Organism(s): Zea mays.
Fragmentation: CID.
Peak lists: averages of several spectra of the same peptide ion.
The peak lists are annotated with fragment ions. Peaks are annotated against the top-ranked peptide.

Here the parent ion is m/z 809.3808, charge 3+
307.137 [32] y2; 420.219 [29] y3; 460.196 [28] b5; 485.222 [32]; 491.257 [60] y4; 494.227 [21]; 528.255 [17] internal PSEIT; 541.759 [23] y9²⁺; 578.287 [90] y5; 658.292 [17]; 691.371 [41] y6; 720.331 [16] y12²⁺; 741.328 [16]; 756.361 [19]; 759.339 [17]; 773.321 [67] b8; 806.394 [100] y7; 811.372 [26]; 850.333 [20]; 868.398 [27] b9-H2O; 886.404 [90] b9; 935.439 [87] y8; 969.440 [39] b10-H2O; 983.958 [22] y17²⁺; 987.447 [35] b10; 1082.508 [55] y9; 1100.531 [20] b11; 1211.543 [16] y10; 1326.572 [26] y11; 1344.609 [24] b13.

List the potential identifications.
* VESGSPSEITLDEFEDLSALC[Carbamidomethyl]K, probability 99%

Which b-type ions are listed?
b5, b8, b9, b10, b11 and b13.

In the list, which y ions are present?
y2, y3, y4, y5, y6, y7, y8, y9, y10, y11, y12 and y17.

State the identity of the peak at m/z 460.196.
The peak at m/z 460.196 is the ion b5, which here means the first 5 residues (VESGS), charge 1+.